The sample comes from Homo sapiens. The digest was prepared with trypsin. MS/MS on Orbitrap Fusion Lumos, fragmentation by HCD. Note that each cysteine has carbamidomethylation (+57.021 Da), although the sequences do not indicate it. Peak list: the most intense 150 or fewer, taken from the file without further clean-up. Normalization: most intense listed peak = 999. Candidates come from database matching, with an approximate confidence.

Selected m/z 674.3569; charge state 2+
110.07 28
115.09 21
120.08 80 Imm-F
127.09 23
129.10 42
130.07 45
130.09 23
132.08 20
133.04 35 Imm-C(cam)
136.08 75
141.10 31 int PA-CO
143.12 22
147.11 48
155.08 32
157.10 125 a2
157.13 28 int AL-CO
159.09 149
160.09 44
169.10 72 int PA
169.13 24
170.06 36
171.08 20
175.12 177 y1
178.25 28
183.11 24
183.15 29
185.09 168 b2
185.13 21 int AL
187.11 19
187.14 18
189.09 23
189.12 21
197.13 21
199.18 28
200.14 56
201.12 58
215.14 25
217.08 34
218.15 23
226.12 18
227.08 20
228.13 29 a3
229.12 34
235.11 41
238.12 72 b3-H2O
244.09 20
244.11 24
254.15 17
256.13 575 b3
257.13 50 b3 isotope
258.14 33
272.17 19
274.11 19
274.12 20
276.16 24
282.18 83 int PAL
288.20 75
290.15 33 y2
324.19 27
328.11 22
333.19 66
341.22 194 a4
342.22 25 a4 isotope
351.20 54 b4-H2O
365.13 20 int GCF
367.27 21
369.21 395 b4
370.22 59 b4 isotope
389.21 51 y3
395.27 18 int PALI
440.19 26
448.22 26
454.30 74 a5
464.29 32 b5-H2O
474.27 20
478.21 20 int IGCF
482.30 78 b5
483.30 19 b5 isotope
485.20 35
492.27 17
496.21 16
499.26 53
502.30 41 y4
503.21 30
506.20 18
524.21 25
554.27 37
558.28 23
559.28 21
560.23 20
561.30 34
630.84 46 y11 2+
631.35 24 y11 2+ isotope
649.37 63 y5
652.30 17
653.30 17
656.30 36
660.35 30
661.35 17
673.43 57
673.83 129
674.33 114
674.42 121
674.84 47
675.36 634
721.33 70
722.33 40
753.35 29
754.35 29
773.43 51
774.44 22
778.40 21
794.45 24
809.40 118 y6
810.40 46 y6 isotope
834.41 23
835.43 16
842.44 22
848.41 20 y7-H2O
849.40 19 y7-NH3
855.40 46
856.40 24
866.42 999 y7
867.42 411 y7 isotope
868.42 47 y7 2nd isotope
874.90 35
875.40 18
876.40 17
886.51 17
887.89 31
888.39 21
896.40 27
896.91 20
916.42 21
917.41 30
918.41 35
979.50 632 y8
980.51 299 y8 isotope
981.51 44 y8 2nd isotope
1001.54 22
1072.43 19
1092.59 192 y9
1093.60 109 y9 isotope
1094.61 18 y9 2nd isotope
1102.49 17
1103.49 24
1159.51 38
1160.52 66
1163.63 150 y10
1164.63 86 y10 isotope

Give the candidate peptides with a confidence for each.
SPALIGCFIVDR, 99%